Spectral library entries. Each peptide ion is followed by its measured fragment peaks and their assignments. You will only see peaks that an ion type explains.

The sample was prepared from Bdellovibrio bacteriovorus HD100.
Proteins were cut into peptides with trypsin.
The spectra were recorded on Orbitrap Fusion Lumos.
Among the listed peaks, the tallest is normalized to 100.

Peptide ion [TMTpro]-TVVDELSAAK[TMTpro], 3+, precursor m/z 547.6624
159.076   4 = int(SA)
201.123   3 = int(LS)
215.102   6 = int(VD)
217.082   3 = int(DE-CO)
245.077   19 = int(DE)
261.682   2 = y2 2+
305.214   8 = whole tag
312.155   4 = int(ELS-H2O)
314.170   2 = int(VVD)
326.134   2 = int(VDE-H2O)
330.164   1 = int(ELS)
344.145   4 = int(VDE)
388.256   2 = y5-H2O 2+
406.262   18 = b1
451.320   66 = y1
477.335   3 = a2
487.321   4 = b2-H2O
505.330   53 = b2
522.357   81 = y2
593.394   30 = y3
604.399   49 = b3
662.414   4 = y4-H2O
680.426   39 = y4
701.416   2 = b4-H2O
719.425   88 = b4
793.511   2 = y5
820.472   11 = a5
830.457   2 = b5-H2O
848.467   100 = b5
933.563   1 = a6
961.555   5 = b6
1030.574   6 = b7-H2O
ID confidence: firm

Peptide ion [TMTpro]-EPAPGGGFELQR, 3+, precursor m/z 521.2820
305.214   25 = whole tag
416.261   7 = y3
434.257   100 = b1
480.748   26 = y9 2+
531.310   15 = b2
545.303   10 = y4
574.350   21 = a3
602.347   59 = b3
692.370   11 = y5
749.393   10 = y6
806.413   38 = y7
863.437   78 = y8
960.488   30 = y9
ID confidence: firm

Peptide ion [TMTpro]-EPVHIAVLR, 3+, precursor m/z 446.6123
110.071   68 = imm H
175.119   16 = y1
223.155   14 = int(HI-CO)
251.150   9 = int(HI)
271.176   12 = y2-NH3
284.197   6 = int(IAV)
288.203   5 = y2
305.214   6 = whole tag
354.729   33 = y6 2+
384.222   25 = b4 2+
387.271   9 = y3
406.262   6 = a1
421.255   4 = int(VHIA)
434.257   87 = b1
440.765   5 = b5 2+
452.789   4 = y8 2+
458.308   85 = y4
476.282   6 = b6 2+
531.309   26 = b2
554.366   2 = y5-NH3
571.391   83 = y5
602.383   35 = a3
612.368   1 = b3-H2O
617.378   1 = int(PVHIAV)
630.378   100 = b3
691.423   3 = y6-NH3
708.450   40 = y6
739.441   1 = a4
767.436   4 = b4
807.519   5 = y7
887.544   1 = y8-NH3
904.571   25 = y8
ID confidence: firm